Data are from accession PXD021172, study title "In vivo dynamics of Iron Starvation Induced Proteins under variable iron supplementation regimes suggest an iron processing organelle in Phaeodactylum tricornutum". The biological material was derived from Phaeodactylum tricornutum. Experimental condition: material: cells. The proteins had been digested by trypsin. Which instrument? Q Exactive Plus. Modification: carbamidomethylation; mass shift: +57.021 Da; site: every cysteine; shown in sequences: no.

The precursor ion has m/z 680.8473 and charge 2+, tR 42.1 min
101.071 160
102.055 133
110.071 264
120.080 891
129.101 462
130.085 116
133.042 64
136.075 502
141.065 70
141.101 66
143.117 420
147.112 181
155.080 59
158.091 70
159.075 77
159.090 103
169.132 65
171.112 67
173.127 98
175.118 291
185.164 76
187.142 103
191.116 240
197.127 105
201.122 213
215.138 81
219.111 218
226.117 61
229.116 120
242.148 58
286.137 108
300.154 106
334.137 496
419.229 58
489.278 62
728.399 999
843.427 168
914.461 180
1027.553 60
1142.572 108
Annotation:
y6 728.399
imm(F) 120.080
b3 334.137
y1 175.118
a2 191.116
b2 219.111
int. SI 201.122
y8 914.461
y7 843.427
imm(Q) 101.071
int. DL 229.116
y10 1142.572
int. ADL 300.154
int. SI-CO 173.127
y1-NH3 158.091
int. PQ 226.117
y9 1027.553
int. IQ 242.148
What it could be:
1. FADLADPQSIQR, 99%
Modifications: none | Chemical formula: C59H93N17O20 | Calculated mass: 1359.6783 Da | Error: +1.3 ppm | Share of listed intensity explained: 58% | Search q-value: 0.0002 | Protein match: ethanolamine kinase (PTTT1_LOCUS41744, A0A8J9X6U1) | Position in protein: 88-99 | Organism: Phaeodactylum tricornutum | Neutral mass: 1359.680 Da | Order not shown by the fragments: F1-A2, P7-Q11